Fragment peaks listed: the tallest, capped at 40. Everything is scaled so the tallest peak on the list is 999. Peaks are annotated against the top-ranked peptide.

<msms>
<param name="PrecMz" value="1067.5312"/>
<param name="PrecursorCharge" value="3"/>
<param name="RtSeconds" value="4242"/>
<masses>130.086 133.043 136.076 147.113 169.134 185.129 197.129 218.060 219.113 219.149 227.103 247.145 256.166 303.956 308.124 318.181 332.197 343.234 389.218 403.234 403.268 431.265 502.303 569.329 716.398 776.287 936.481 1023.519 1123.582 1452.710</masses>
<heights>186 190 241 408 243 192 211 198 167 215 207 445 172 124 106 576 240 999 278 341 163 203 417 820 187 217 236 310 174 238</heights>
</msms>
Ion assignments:
mz,ion
147.113,y1
343.234,y3
569.329,y5
716.398,y6
936.481,y8
1023.519,y9
1452.710,y13
247.145,b2
318.181,b3
431.265,b4
502.303,b5
130.086,y1-NH3
219.149,a2
403.268,a4
169.134,PV-CO internal
185.129,AL internal
197.129,PV internal
218.060,GC[Carbamidomethyl] internal
219.113,FA internal
227.103,PE internal
256.166,ALA internal
308.124,SGY internal
332.197,FAL internal
403.234,FALA internal
133.043,immonium C(cam)
136.076,immonium Y
Candidate sequences: {"VFALAPGC[Carbamidomethyl]GTTSDSTVALGC[Carbamidomethyl]LVSGYFPEPVK": 0.90}
Modified residues: carbamidomethylation on C8 and carbamidomethylation on C20 | Calculated mass: 3199.5570 Da | Mass error: +4.6 ppm | Cleavages seen: 11 of 30 | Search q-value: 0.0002 | Precursor neutral mass: 3199.572 Da | Stretches of unproven order: V1-F2, P6-L18, G19-V22, G24-Y25, P27-E28, P29-V30

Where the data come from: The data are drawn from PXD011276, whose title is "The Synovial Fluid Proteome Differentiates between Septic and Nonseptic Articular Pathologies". Derived from Equus caballus. Experimental condition: material: synovial fluid; health: healthy; collection: post mortem, abattoir; extract: ProteoMiner low-abundance protein enrichment, on-bead tryptic digest. The digesting enzyme was trypsin. Spectra from Q Exactive.